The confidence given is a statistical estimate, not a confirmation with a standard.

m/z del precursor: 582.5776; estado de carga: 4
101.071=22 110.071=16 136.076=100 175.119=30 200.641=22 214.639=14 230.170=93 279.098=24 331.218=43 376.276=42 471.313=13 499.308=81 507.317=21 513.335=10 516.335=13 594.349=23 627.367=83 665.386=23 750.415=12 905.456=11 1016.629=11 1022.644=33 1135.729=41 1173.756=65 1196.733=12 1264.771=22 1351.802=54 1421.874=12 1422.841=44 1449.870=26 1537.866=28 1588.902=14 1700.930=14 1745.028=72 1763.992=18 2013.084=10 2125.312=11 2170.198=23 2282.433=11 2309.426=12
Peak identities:
- imm. Q, 101.07
- imm. Y, 136.08
- whole tag, 230.17
- internal-YD, 279.10
- b(1), 331.22
- y(1), 376.28
- a(3), 471.31
- b(3), 499.31
- y(2), 507.32
- internal-K(tmt)AS, 516.34
- y(3), 594.35
- b(4), 627.37
- y(4), 665.39
- b(6), 905.46
- y(5), 1022.64
- y(6), 1135.73
- y(7), 1264.77
- y(8), 1351.80
- y(9), 1422.84
- y(10), 1537.87
- y(11), 1700.93
Sequences that fit:
  (tmt)-TPAQYDASELK(tmt)ASMK(tmt)	99%
PTMs: a TMT 6/10/11-plex tag on the N-terminus, a TMT 6/10/11-plex tag on K11 and a TMT 6/10/11-plex tag on K15; Calculated monoisotopic mass: 2326.2811 Da; Matched intensity: 67%; Cleavages seen: 13 of 14; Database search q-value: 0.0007; Measured neutral mass: 2326.281 Da; Residues whose order the peaks leave open: P2-A3

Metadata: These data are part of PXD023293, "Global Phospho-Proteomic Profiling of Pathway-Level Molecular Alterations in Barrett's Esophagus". The sample is from Homo sapiens. Recorded for this sample: material: esophageal biopsy; multiplexed: Barrett's esophagus, paired adjacent normal and non-Barrett's control biopsies. Cleaved with trypsin. The mass spectrometer used for acquisition was Q Exactive HF-X. Processing: isotope clusters collapsed and converted to charge 1; other peaks left as measured.